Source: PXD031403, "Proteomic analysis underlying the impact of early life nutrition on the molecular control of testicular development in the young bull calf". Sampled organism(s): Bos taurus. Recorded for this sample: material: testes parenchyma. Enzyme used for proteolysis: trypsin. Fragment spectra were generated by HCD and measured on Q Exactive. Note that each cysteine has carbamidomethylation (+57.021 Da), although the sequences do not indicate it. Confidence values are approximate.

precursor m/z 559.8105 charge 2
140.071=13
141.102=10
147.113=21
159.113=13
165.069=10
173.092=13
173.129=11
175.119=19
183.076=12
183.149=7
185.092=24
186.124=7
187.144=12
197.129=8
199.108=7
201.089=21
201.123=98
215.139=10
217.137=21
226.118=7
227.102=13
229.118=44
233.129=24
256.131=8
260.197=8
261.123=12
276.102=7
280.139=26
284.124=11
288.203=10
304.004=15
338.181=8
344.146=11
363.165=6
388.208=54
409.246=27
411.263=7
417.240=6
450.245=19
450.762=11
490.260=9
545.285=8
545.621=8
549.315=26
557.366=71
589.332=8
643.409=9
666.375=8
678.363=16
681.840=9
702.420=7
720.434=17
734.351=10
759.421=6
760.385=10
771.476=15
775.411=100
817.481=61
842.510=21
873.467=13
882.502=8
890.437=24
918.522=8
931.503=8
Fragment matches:
  147.113 y1
  173.092 a2
  183.076 b2-H2O
  201.089 b2
  260.197 y2
  284.124 b3-H2O
  409.246 y7²⁺
  411.263 internal-PSLI
  450.762 y8-H2O²⁺
  557.366 y5
  702.420 y6-H2O
  720.434 y6
  817.481 y7
  918.522 y8
Possible identities: {"EATPYPSLIK": 0.99}
Modified residues: none | Calculated monoisotopic mass: 1117.6019 Da | Intensity explained: 26% | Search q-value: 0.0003 | Protein match: Insulin-degrading enzyme (IDE, Q24K02) | Species: Bos taurus
Probable co-eluting peptide: DLDPEVFQR (2+, m/z 559.78): y1 175.119, b2 229.118, b3 344.146, y3 450.245, y4 549.315, y6 775.411, y7 890.437